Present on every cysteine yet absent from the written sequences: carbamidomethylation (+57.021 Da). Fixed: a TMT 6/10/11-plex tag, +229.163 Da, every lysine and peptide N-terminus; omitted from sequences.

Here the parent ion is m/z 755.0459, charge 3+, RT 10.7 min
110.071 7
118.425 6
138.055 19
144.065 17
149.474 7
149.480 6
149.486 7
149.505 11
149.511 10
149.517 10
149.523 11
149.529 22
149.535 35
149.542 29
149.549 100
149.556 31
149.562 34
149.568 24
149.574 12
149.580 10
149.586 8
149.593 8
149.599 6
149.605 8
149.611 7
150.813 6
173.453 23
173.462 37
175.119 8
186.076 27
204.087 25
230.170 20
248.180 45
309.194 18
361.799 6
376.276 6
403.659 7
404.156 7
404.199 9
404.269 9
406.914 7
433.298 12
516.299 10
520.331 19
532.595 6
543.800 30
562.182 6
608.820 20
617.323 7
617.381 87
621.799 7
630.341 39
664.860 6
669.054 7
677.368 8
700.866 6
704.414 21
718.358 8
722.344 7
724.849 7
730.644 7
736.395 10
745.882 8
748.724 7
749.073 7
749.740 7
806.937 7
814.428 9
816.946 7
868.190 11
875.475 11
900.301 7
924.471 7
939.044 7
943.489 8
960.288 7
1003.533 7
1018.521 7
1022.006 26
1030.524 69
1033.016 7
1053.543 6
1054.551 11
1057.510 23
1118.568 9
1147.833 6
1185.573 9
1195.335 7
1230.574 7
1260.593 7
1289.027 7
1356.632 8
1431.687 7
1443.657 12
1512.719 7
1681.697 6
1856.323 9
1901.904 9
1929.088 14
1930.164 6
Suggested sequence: GTQNPSQDQGNSPSGK and O-linked sugar of composition HexNAc1 (+203.079 Da), position not fixed by the fragments, 90%
Observed mass: 2262.116 Da
Fragment assignments:
| m/z | ion |
|---|---|
| 138.055 | ox HexNAc fragment |
| 144.065 | ox HexNAc fragment |
| 186.076 | ox HexNAc-H2O |
| 204.087 | ox HexNAc |
| 230.170 | tag ion |
| 309.194 | y4++ |
| 376.276 | y1 |
| 433.298 | y2 |
| 516.299 | b3 |
| 520.331 | y3 |
| 617.381 | y4 |
| 630.341 | b4 |
| 704.414 | y5 |
| 814.428 | b6 |
| 875.475 | y7 |
| 924.471 | b7-H2O |
| 1003.533 | y8 |
| 1030.524 | Y0++ |
| 1057.510 | b8 |
| 1118.568 | y9 |
| 1185.573 | b9 |
| 1356.632 | b11 |
| 1443.657 | b12 |

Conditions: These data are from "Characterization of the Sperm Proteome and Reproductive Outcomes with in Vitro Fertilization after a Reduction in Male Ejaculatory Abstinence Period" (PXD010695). Taxon: Homo sapiens. Recorded for this sample: material: sperm from semen; clinical group: normal. The proteins underwent trypsin digestion. Mass spectrometer: Orbitrap Fusion. Fragmentation method: HCD.